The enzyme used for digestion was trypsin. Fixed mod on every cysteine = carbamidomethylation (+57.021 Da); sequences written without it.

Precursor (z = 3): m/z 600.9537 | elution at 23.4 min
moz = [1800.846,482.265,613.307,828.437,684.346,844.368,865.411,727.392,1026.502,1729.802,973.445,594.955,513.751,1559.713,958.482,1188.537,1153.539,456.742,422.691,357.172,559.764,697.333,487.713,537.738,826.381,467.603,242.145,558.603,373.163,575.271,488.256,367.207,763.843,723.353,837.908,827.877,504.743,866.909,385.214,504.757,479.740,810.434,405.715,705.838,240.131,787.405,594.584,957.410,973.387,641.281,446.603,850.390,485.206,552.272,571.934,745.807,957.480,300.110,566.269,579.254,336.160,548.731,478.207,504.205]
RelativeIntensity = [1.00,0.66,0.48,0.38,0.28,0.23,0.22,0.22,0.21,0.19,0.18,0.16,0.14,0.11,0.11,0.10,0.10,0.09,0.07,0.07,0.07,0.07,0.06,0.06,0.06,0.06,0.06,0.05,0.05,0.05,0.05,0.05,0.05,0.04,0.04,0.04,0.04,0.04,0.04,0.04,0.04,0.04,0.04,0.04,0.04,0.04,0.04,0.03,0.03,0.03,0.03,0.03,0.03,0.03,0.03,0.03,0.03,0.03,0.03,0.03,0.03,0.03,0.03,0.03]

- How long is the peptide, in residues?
  Number of residues: 16.

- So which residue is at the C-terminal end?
  K, lysine.

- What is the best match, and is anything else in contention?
  AGLDKEITECAMPTHK (very high, 99%)

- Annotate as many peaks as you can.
  385.214 (y3), 482.265 (y4), 613.307 (y5), 684.346 (y6), 844.368 (y7), 422.691 (y7++), 537.738 (y9++), 1559.713 (y13), 1729.802 (y15), 865.411 (y15++), 242.145 (b3), 357.172 (b4), 727.392 (b7), 828.437 (b8), 957.480 (b9), 1188.537 (b11), 827.877 (b15++), 367.207 (y3-H2O), 826.381 (y7-H2O), 478.207 (y8-H2O++), 810.434 (b8-H2O), 405.715 (b8-H2O++), 594.955 (precursor-H2O+++), 1800.846 (precursor), 504.205 (ITEC internal)

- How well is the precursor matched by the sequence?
  Calculation gives m/z 600.9588, hence an error of -8.5 ppm.

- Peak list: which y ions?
  y3, y4, y5, y6, y7, y9, y13 and y15.

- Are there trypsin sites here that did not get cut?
  1, C-terminal to K5.